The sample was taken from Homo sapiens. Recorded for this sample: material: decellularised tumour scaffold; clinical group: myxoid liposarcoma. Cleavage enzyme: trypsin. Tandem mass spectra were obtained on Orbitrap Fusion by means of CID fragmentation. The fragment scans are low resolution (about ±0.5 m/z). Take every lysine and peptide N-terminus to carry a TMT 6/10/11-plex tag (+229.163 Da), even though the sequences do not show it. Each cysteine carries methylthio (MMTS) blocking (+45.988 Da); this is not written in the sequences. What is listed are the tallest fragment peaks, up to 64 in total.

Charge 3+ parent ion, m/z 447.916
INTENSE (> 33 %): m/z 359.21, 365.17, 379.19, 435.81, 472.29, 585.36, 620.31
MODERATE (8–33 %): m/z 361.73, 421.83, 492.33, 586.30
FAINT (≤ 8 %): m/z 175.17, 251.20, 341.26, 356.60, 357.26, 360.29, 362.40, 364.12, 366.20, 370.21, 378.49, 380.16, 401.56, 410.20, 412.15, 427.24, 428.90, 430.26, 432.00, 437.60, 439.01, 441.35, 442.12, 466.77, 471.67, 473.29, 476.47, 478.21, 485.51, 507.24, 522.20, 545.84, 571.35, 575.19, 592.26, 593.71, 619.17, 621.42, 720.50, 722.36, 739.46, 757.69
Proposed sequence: CQLHLLPSR, confident, 99%
Formula: C55[13C]4H101N16[15N]O14S2 | Calculated mass: 1340.7260 Da | Share of listed intensity explained: 74% | Species: Homo sapiens | Measured neutral mass: 1340.726 Da | Order not fixed by the main ion series: C1-Q2, P7-S8
Ions assigned: 175.17: y1, 359.21: y3, 360.29: y3 13C, 361.73: y6(2+), 379.19: b1 or b4(2+), 435.81: b5(2+), 472.29: y4, 492.33: b6(2+), 507.24: b2, 585.36: y5, 586.30: y5 13C, 592.26: a3, 620.31: b3, 621.42: b3 13C, 722.36: y6